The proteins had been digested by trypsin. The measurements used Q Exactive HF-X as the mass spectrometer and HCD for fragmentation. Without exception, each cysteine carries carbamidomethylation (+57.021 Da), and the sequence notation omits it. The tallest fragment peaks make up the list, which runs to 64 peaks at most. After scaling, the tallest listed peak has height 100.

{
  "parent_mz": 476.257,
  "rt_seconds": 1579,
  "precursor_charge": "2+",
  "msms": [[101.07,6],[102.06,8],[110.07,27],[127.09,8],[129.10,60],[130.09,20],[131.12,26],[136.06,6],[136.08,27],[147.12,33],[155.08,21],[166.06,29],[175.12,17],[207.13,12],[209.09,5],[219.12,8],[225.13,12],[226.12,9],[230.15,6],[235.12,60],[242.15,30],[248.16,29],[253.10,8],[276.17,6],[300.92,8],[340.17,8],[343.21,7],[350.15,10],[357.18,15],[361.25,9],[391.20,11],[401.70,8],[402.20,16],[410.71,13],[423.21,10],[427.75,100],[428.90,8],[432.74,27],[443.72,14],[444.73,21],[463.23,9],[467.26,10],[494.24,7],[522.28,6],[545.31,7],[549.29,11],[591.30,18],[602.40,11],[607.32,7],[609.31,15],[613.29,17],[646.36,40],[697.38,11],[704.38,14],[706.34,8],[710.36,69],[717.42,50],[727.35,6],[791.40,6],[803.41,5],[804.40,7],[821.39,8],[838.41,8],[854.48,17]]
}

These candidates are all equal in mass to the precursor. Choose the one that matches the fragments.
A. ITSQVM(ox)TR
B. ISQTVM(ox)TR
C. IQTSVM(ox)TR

Final answer: C, IQTSVM(ox)TR.

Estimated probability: 0.99
Peak annotations: 101.07 (immonium Q); 175.12 (y1); 225.13 (b2-NH3); 242.15 (b2); 276.17 (y2); 343.21 (b3); 410.71 (y7-H2O 2+); 423.21 (y3); 522.28 (y4); 545.31 (y5-CH4SO); 591.30 (y5-H2O); 609.31 (y5); 646.36 (y6-CH4SO); 710.36 (y6); 821.39 (y7-NH3); 838.41 (y7)